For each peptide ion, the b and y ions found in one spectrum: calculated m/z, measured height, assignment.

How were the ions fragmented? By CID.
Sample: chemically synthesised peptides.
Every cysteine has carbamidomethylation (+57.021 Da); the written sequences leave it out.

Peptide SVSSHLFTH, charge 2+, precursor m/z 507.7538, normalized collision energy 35
156.077	12	y1
187.108	10	b2
257.124	8	y2
259.142	1	y4++
274.140	3	b3
306.161	1	b6++
327.672	18	y5++
361.172	1	b4
371.188	7	y6++
379.695	1	b7++
404.193	14	y3
414.704	100	y7++
430.219	1	b8++
464.238	8	y8++
517.277	12	y4
611.315	10	b6
654.336	14	y5
741.368	12	y6
758.383	9	b7
828.400	56	y7
859.431	16	b8
927.468	1	y8

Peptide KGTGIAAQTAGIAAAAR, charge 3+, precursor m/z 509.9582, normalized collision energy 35
159.100	1	y3++
175.119	4	y1
186.124	1	b2
229.142	1	b5++
230.137	1	y5++
246.156	13	y2
286.679	6	y6++
287.171	6	b3
300.179	1	b7++
315.190	3	y7++
317.193	31	y3
344.193	1	b4
350.709	4	y8++
364.208	4	b8++
388.230	66	y4
401.233	6	y9++
414.732	8	b9++
450.251	43	b10++
457.277	12	b5
459.267	80	y5
465.262	4	y10++
478.762	18	b11++
500.780	17	y11++
528.314	4	b6
535.304	90	b12++
570.822	100	b13++
572.352	24	y6
592.841	1	y13++
599.351	6	b7
606.341	58	b14++
621.352	2	y14++
629.373	65	y7
641.859	44	b15++
671.875	4	y15++
677.378	22	b16++
700.386	11	y16++
700.410	11	y8
727.410	4	b8
801.458	4	y9
828.457	3	b9
899.495	4	b10
929.516	1	y10
956.516	8	b11
1069.600	1	b12

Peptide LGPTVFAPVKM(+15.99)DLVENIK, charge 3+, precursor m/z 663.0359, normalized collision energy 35
187.624	1	y3++
252.145	1	y4++
260.197	1	y2
268.166	1	b3
358.221	1	y6++
369.213	1	b4
374.240	1	y3
415.735	1	y7++
468.282	9	b5
489.252	1	y8++
503.282	3	y4
553.300	2	y9++
579.323	2	b11++
602.351	10	y5
615.350	4	b6
636.836	5	b12++
651.360	21	y11++
686.879	14	y12++
693.378	5	b13++
715.435	2	y6
742.913	2	b14++
760.413	100	y13++
783.440	2	b8
807.434	1	b15++
809.947	20	y14++
830.462	3	y7
860.471	9	y15++
864.455	3	b16++
882.508	2	b9
908.997	17	y16++
920.997	5	b17++
937.508	21	y17++
977.497	2	y8
1010.603	1	b10
1105.592	1	y9
1157.639	1	b11
1272.666	1	b12
1301.713	1	y11
1372.750	1	y12

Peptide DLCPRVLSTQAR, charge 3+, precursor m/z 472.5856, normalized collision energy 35
175.119	5	y1
229.118	20	b2
238.135	1	y4++
246.156	3	y2
281.651	1	y5++
321.655	1	b5++
338.193	2	y6++
371.189	6	b6++
374.215	3	y3
387.727	2	y7++
389.149	14	b3
427.731	12	b7++
465.778	2	y8++
475.262	1	y4
486.202	2	b4
514.304	56	y9++
562.294	11	y5
585.800	6	b10++
594.319	100	y10++
621.319	1	b11++
642.303	1	b5
650.861	1	y11++
675.378	1	y6
741.371	2	b6
774.447	1	y7
854.455	1	b7
941.487	1	b8
1042.535	1	b9

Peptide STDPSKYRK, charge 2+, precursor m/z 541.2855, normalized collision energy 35
189.087	1	b2
303.214	1	y2
304.114	3	b3
308.650	1	b6++
341.206	2	y5++
389.732	100	y6++
390.182	100	b7++
401.167	1	b4
447.246	13	y7++
466.277	6	y3
468.233	9	b8++
488.199	2	b5
497.769	3	y8++
594.372	4	y4
616.294	1	b6
681.404	5	y5
778.457	24	y6
779.357	9	b7
893.484	3	y7
935.458	2	b8
994.532	1	y8

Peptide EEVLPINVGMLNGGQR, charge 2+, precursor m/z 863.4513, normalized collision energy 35
259.092	1	b2
303.178	1	y2
358.161	8	b3
360.199	1	y3
417.220	3	y4
466.243	1	y9++
471.245	7	b4
523.264	1	y10++
531.263	7	y5
568.298	1	b5
579.806	1	y11++
628.332	34	y12++
644.347	8	y6
681.382	3	b6
684.874	23	y13++
734.409	3	y14++
775.388	4	y7
832.409	38	y8
894.493	10	b8
931.478	10	y9
951.515	1	b9
1045.521	18	y10
1082.555	3	b10
1158.605	2	y11
1195.639	3	b11
1255.658	100	y12
1309.682	3	b12
1366.703	1	b13
1368.742	6	y13
1423.725	1	b14
1467.810	1	y14
1551.784	1	b15
1596.853	1	y15